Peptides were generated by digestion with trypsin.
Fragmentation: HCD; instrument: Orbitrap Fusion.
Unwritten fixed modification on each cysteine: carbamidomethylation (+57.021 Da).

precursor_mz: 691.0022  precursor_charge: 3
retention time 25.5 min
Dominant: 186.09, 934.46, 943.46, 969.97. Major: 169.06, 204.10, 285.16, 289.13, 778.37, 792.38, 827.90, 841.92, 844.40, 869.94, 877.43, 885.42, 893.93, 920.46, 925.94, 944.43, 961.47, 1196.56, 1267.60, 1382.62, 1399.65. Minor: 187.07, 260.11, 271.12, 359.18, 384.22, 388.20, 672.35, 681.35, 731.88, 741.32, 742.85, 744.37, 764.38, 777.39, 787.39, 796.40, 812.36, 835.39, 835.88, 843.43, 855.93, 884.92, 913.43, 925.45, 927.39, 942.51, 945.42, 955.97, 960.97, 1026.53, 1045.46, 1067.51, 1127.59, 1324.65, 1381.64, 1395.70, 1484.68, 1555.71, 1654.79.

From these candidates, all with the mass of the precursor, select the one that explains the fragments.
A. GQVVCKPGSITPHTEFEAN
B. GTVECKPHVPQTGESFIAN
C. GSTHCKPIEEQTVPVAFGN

GQVVCKPGSITPHTEFEAN, listed as A. Ion matches (b and y): 19 for A, 3 for B and 3 for C.

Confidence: high, 99%
Annotation: 204.10 is y2; 1045.46 is y9; 1399.65 is y13; 764.38 is y14^2+; 844.40 is y15^2+; 893.93 is y16^2+; 943.46 is y17^2+; 186.09 is b2; 285.16 is b3; 384.22 is b4; 672.35 is b6; 1026.53 is b10; 1127.59 is b11; 681.35 is b13^2+; 731.88 is b14^2+; 796.40 is b15^2+; 869.94 is b16^2+; 934.46 is b17^2+; 969.97 is b18^2+; 187.07 is y2-NH3; 927.39 is y8-NH3; 1381.64 is y13-H2O; 1382.62 is y13-NH3; 835.39 is y15-H2O^2+; 835.88 is y15-NH3^2+; 884.92 is y16-H2O^2+; 885.42 is y16-NH3^2+; 169.06 is b2-NH3; 787.39 is b15-H2O^2+; 925.45 is b17-H2O^2+; 925.94 is b17-NH3^2+; 960.97 is b18-H2O^2+; 961.47 is b18-NH3^2+; 260.11 is internal VC; 289.13 is internal CK; 359.18 is internal VVC; 388.20 is internal VCK; 741.32 is internal PHTEFE